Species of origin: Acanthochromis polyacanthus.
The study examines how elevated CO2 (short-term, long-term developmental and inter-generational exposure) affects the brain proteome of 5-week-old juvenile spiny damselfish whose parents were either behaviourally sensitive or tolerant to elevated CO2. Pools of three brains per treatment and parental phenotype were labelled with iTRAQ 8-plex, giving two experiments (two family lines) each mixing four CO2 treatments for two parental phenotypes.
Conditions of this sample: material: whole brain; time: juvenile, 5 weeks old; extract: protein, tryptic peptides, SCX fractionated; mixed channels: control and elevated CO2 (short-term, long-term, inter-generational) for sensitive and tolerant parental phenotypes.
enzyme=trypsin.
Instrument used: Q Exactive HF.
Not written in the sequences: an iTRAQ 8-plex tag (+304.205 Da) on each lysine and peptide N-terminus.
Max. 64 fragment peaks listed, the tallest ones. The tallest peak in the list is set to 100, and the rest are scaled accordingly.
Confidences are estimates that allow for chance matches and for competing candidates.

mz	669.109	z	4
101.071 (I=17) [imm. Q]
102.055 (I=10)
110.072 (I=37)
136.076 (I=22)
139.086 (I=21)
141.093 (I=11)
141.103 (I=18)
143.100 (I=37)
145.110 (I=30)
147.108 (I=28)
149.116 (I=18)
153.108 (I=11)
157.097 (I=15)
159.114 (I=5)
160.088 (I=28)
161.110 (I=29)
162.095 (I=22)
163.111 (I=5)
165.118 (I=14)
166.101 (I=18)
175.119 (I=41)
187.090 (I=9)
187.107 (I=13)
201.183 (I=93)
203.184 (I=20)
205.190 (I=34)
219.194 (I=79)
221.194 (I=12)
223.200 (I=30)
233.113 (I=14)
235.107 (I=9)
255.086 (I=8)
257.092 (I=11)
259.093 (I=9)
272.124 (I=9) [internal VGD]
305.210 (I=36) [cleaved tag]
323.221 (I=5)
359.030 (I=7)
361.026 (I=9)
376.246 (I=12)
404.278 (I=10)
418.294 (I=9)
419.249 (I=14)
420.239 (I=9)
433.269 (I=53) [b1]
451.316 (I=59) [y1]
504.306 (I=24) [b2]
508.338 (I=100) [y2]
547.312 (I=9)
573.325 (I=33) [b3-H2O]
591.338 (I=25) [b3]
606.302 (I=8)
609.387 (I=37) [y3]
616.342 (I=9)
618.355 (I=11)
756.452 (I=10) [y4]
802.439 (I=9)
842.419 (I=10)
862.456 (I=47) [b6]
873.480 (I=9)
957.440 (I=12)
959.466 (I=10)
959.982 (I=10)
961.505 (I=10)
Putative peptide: QASVGDVN(+0.98)TARPGMLDFTGK (0.60) / QASVGDVNTARPGMLDFTGK via the M+1 peak (0.20)
The 1 Da shift has two readings: isotope or deamidation.
Neutral mass: 2672.407 Da